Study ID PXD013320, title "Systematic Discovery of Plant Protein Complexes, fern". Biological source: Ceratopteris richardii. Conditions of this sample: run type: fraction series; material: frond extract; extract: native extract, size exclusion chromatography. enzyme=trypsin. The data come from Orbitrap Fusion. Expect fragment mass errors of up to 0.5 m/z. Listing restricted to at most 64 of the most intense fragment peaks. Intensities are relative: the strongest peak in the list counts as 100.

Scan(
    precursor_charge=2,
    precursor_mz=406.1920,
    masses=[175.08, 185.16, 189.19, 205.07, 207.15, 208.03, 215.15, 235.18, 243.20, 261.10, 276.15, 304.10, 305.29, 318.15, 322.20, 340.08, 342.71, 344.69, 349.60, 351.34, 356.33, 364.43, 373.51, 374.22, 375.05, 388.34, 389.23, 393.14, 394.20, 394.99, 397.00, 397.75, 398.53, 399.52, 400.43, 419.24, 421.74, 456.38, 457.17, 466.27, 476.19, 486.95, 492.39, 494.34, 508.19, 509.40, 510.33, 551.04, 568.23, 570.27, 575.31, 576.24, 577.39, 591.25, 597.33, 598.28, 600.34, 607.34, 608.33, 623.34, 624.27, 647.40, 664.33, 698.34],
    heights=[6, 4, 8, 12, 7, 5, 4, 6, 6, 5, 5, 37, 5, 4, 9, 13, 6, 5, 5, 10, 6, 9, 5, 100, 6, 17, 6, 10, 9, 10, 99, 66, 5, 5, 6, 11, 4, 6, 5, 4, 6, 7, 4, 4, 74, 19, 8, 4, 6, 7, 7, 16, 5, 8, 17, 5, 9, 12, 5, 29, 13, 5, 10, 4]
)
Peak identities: prec-H2O++ = 397.00, y4+ = 508.19, b3+ = 304.10, y5+ = 607.34, b2+ = 205.07, b4+ = 419.24, y3+ = 393.14, y6+ = 664.33, y2+ = 322.20, y1+ = 175.08, y5+ 13C = 608.33, a3+ = 276.15
First choice: M(ox)GVDAFR [almost certain]
Modified residues: oxidation on M1 | Formula: C34H54N10O11S | Monoisotopic mass: 810.3694 Da | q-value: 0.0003 | Measured neutral mass: 810.369 Da